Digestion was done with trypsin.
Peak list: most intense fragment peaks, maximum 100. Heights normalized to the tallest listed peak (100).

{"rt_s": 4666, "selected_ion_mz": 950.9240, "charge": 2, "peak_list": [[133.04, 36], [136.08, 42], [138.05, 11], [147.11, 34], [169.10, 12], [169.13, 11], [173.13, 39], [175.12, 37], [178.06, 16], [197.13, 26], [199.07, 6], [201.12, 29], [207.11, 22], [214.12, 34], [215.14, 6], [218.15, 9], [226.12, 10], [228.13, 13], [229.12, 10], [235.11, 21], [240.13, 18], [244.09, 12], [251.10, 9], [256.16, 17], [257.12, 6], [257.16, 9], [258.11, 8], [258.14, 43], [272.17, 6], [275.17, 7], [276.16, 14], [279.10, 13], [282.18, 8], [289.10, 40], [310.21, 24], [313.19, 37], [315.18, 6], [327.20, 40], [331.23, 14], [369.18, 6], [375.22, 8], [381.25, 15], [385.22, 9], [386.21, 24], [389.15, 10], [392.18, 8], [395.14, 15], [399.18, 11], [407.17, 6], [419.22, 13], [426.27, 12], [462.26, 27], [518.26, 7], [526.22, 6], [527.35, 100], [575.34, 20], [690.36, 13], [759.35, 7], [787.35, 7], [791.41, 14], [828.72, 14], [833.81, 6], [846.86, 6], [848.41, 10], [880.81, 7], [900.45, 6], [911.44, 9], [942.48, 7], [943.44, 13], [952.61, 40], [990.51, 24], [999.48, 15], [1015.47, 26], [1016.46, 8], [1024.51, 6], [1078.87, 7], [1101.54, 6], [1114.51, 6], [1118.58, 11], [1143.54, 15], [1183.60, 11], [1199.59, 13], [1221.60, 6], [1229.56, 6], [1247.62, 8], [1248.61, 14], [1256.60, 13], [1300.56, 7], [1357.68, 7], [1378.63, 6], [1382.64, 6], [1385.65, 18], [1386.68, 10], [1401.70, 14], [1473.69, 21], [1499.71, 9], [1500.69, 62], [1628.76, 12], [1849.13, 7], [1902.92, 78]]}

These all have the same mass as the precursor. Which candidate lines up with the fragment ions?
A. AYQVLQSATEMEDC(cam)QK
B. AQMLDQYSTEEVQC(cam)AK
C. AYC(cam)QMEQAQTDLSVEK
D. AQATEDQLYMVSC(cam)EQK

Candidate C, AYC(cam)QMEQAQTDLSVEK.

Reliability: firm
Assignments: 136.08 = immonium Y; 147.11 = y1; 207.11 = a2; 235.11 = b2; 258.14 = y2-H2O; 276.16 = y2; 375.22 = y3; 395.14 = b3; 462.26 = y4; 575.34 = y5; 690.36 = y6; 791.41 = y7; 990.51 = y9; 1101.54 = y10-NH3; 1118.58 = y10; 1247.62 = y11; 1378.63 = y12